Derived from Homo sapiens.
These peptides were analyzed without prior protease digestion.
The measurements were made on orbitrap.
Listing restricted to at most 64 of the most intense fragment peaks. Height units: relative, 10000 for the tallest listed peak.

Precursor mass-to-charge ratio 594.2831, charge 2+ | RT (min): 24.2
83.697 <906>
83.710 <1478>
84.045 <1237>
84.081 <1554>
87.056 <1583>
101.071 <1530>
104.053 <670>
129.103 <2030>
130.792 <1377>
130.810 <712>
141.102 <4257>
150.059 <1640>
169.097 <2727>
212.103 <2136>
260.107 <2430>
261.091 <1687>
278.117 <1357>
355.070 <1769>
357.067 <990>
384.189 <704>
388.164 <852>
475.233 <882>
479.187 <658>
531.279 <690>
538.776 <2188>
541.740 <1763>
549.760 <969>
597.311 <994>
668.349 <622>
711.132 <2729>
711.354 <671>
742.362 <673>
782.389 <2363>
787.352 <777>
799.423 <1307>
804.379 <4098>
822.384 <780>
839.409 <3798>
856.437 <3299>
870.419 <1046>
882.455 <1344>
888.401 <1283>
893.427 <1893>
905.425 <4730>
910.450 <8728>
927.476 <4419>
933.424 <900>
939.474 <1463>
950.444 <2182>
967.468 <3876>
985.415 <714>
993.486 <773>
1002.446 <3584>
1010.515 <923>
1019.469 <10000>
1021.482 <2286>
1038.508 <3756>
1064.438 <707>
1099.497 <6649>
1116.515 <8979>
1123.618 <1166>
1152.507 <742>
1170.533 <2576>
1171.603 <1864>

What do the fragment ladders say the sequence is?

The 2+ precursor ion, m/z 594.2831, has neutral mass 1186.552 Da.

y ladder as read from the C-terminus, with water plus a proton (19.018) as the base:
y1 150.059: +131.041 = M
y2 278.117: +128.058 = Q
y? 804.379: +526.262 = residues not identified by this step
y? 905.425: +101.046 = T
y? 1019.469: +114.044 = N
y? 1116.515: +97.046 = P
What remains between the final y ion and the whole peptide (MH+)? 71.04 = A

Take a proton (1.007) as the start and read the b series from the N-terminus:
b2 169.097: +168.090 = a gap that could be A + P
b4 384.189: +215.092 = a gap that could be N + T, or Q + S
b6 597.311: +213.122 = a gap that could be G + R, or N + V
b7 668.349: +71.038 = A
b8 782.389: +114.040 = N
b9 910.450: +128.061 = Q
b10 1038.508: +128.058 = Q
What is left from the last b ion to MH+ less water: 131.04 = M

These steps get as far as APNT<gap 213.122>ANQQM, leaving the gaps open.

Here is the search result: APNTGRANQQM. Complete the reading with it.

213.122: GR, 213.123 by calculation
Total: 1186.551 Da calculated, 1186.552 Da from the precursor.

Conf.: high, 99%
Peak assignments: 84.045 Q-NH3 immonium; 87.056 N immonium; 101.071 Q immonium; 104.053 M immonium; 141.102 a2; 150.059 y1; 169.097 b2; 212.103 internal PN; 260.107 y2-H2O; 261.091 y2-NH3; 278.117 y2; 384.189 b4; 388.164 y3-H2O; 549.760 y10-H2O++; 597.311 b6; 668.349 b7; 782.389 b8; 787.352 y7-NH3; 804.379 y7; 882.455 a9; 888.401 y8-NH3; 893.427 b9-NH3; 905.425 y8; 910.450 b9; 1002.446 y9-NH3; 1010.515 a10; 1019.469 y9; 1021.482 b10-NH3; 1038.508 b10; 1099.497 y10-NH3; 1116.515 y10